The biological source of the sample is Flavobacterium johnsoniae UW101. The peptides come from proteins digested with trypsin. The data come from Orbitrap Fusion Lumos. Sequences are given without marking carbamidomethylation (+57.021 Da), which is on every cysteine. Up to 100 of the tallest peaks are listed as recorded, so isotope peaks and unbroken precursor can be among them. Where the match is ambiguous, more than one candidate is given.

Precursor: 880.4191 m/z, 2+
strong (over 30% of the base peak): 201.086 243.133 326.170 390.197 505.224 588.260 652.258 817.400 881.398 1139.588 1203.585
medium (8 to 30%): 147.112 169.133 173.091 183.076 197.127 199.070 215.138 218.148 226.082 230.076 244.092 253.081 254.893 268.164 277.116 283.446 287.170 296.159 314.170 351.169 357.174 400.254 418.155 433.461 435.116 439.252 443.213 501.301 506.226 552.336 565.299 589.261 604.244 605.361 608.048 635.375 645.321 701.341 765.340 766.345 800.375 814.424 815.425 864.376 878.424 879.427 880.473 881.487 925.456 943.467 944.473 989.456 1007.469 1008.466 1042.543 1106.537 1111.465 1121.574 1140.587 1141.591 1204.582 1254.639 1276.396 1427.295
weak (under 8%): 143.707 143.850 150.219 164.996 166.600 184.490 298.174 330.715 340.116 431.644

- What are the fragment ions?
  {"147.112": "y1 +K", "218.148": "y2 +A", "390.197": "y4 +GD", "505.224": "y5 +N(+0.98)", "652.258": "y6 +M(+15.99)", "765.340": "y7 +L", "878.424": "y8 +L", "1007.469": "y9 +E", "1106.537": "y10 +V", "1203.585": "y11 +P", "201.086": "b2 +EA", "314.170": "b3 +L", "443.213": "b4 +E", "588.260": "y6-CH4SO", "701.341": "y7-CH4SO", "814.424": "y8-CH4SO", "943.467": "y9-CH4SO", "989.456": "y9-H2O", "1042.543": "y10-CH4SO", "1139.588": "y11-CH4SO", "183.076": "b2-H2O", "296.159": "b3-H2O", "173.091": "a2", "244.092": "GDA internal", "326.170": "PVE internal", "357.174": "LEN internal", "435.116": "M(+15.99)N(+0.98)GD internal", "439.252": "PVEL internal", "552.336": "PVELL internal", "506.226": "y5 isotope", "589.261": "y6-CH4SO isotope", "766.345": "y7 isotope", "815.425": "y8-CH4SO isotope", "879.427": "y8 isotope", "944.473": "y9-CH4SO isotope", "1008.466": "y9 isotope", "1140.587": "y11-CH4SO isotope", "1141.591": "y11-CH4SO 2nd isotope", "1204.582": "y11 isotope"}

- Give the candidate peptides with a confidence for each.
  EALENPVELLM(+15.99)N(+0.98)GDAK (prob. 99%)